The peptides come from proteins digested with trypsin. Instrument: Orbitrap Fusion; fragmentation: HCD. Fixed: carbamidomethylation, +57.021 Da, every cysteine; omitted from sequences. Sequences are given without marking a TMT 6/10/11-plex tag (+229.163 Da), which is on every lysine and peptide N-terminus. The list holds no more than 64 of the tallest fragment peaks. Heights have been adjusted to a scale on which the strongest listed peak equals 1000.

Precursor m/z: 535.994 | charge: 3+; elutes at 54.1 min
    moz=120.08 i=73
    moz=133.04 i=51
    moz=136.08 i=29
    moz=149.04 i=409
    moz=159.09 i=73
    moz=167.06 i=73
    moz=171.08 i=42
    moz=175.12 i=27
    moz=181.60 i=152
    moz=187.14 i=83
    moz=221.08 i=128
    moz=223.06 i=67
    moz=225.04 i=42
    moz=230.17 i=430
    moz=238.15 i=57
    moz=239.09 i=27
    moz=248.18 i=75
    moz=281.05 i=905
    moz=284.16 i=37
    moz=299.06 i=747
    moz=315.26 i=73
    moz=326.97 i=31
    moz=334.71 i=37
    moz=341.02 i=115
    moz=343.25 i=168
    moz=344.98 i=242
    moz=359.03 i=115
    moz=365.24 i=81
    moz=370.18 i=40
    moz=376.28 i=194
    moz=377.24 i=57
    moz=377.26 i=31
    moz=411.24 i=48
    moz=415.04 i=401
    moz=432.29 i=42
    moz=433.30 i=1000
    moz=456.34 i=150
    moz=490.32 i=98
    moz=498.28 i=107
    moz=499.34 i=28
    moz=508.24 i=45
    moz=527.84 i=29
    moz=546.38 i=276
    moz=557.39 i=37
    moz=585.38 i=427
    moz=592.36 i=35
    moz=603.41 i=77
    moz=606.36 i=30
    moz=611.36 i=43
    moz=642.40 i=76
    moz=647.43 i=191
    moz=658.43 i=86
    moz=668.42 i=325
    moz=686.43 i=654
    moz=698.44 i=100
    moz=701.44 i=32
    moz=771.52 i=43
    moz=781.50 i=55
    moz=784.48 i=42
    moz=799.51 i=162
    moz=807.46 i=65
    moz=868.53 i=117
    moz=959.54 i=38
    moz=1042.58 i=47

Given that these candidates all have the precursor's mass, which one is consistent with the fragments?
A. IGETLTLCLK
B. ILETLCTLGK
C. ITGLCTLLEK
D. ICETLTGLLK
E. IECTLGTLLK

B; ILETLCTLGK. Ion types: b and y; matched: 2 for A, 11 for B, 2 for C, 2 for D and 2 for E.

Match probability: 0.99
Ion assignments:
133.04: immonium C(cam)
230.17: cleaved tag
315.26: a1+
343.25: b1+
376.28: y1+
433.30: y2+
456.34: b2+
546.38: y3+
557.39: a3+
585.38: b3+
647.43: y4+
658.43: a4+
668.42: b4-H2O+
686.43: b4+
771.52: a5+
781.50: b5-H2O+
799.51: b5+
807.46: y5+
959.54: b6+
1042.58: b7-H2O+